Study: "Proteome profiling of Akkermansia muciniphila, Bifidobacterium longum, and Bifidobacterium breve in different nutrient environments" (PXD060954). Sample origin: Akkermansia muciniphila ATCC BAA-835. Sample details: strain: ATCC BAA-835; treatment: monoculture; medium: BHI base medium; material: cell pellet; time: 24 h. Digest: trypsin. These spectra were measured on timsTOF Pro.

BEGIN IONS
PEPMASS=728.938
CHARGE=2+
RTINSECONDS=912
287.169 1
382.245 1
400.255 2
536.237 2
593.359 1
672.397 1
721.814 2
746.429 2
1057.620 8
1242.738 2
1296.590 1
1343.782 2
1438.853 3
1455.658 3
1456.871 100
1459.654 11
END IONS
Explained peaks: 1456.871 = precursor, 1057.620 = y11, 746.429 = y8, 1242.738 = y13, 1343.782 = y14, 400.255 = b4, 593.359 = y12++, 382.245 = b4-H2O, 672.397 = y14++
Proposed peptide: LTGKPTISVGSVGLK
Probability: 90%
Modified residues: none
Chemical formula: C65H117N17O20
Monoisotopic mass: 1455.8661 Da
Backbone bonds with an ion: 5 of 14
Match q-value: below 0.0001
From protein: NADH:flavin oxidoreductase/NADH oxidase (Amuc_1951, B2UNP8)